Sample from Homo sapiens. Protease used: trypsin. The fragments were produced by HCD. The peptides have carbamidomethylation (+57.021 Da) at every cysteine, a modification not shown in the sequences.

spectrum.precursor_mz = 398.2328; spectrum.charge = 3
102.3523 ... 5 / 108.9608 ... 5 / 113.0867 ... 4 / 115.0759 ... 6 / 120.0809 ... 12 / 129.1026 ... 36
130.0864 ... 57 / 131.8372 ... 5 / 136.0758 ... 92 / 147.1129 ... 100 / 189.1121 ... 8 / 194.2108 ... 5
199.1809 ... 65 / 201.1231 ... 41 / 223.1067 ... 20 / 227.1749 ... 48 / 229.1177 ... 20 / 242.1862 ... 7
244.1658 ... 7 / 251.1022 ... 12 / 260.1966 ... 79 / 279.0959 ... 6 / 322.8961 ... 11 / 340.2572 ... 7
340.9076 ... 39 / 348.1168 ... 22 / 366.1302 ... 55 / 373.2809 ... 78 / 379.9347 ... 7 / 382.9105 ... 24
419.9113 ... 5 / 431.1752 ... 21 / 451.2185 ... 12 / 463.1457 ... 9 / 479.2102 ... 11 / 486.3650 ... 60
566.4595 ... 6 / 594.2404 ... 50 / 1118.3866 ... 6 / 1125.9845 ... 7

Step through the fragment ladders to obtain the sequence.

The precursor at m/z 398.2328, charge 3+, has a neutral mass of 1191.677 Da.

y-ion ladder, read starting at the C-terminus, from H2O plus a proton (19.018):
y1 147.1129: +128.0951 = K
y2 260.1966: +113.0837 = L/I
y3 373.2809: +113.0843 = L/I
y4 486.3650: +113.0841 = L/I
From the last y ion to the whole peptide (MH+): 706.32 = a gap of unknown composition

Beginning at a proton (1.007), read the b ions from the N-terminus:
b2 251.1022: +250.0949 = maybe S + Y; order not shown
b3 366.1302: +115.0280 = D
b4 479.2102: +113.0800 = L/I
b5 594.2404: +115.0302 = D

The complement of y 486.3650 lies 113.09 from b 594.2404: L/I

Sequence with mass gaps: {250.0949}DLDLLLLK. Mass does not tell L from I, so L stands for either.

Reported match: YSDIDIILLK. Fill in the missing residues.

250.0949 Da is YS, whose residues add up to 250.095.
Total: 1191.675 Da calculated, 1191.677 Da from the precursor.

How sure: 0.99
Peak assignments: 147.1129 is y1+, 260.1966 is y2+, 373.2809 is y3+, 486.3650 is y4+, 251.1022 is b2+, 366.1302 is b3+, 479.2102 is b4+, 594.2404 is b5+, 129.1026 is y1-H2O+, 130.0864 is y1-NH3+, 242.1862 is y2-H2O+, 348.1168 is b3-H2O+, 223.1067 is a2+, 451.2185 is a4+, 199.1809 is internal II-CO, 201.1231 is internal DI-CO, 227.1749 is internal II, 229.1177 is internal DI, 340.2572 is internal IIL, 431.1752 is internal SDID, 136.0758 is immonium Y